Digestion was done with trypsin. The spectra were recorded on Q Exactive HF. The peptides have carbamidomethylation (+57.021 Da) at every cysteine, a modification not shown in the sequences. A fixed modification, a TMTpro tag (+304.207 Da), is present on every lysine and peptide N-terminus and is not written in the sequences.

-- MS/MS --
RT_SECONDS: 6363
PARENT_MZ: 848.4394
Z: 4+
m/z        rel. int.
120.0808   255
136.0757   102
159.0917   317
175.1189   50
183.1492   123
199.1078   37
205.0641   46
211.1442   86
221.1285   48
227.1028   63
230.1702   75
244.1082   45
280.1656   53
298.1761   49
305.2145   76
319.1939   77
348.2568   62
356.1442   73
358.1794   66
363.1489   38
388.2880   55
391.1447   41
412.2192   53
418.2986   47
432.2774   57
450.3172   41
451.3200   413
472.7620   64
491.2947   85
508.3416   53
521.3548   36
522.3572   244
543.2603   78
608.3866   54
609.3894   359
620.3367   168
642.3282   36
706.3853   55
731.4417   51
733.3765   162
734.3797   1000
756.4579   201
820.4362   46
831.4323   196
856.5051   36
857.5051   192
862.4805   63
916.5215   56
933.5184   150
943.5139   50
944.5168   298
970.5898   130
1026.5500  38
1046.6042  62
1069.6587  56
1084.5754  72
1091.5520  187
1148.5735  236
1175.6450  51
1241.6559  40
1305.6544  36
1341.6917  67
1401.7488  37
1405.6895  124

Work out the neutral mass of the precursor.
Multiplying (m/z − 1.00728) by 4 gives a neutral mass of 3389.728 Da.

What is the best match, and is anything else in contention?
WENPLM(ox)GWASTADPLSNMVLTFSAK
Estimated probability: 99%

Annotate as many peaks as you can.
- y(1) +K, 451.3200
- y(2) +A, 522.3572
- y(3) +S, 609.3894
- y(4) +F, 756.4579
- y(5) +T, 857.5051
- y(6) +L, 970.5898
- y(7) +V, 1069.6587
- b(1) +W, 491.2947
- b(2) +E, 620.3367
- b(3) +N, 734.3797
- b(4) +P, 831.4323
- b(5) +L, 944.5168
- b(6) +M(ox), 1091.5520
- b(7) +G, 1148.5735
- b(9) +WA, 1405.6895
- b(7)-CH4SO, 1084.5754
- b(9)-CH4SO, 1341.6917
- a(3), 706.3853
- a(5), 916.5215
- internal PL-CO, 183.1492
- internal M(ox)G, 205.0641
- internal PL, 211.1442
- internal GW, 244.1082
- internal PLS-H2O, 280.1656
- internal PLS, 298.1761
- internal PLM(ox), 358.1794
- internal M(ox)GW, 391.1447
- internal PLSN, 412.2192
- internal PLSNM, 543.2603
- internal PLSNMV, 642.3282
- Imm-F, 120.0808
- Imm-W, 159.0917
- cleaved tag, 305.2145

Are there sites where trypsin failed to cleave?
None present.

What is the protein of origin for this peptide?
NADH dehydrogenase [ubiquinone] iron-sulfur protein 4, mitochondrial (Ndufs4, Q5XIF3), residues 107 to 131.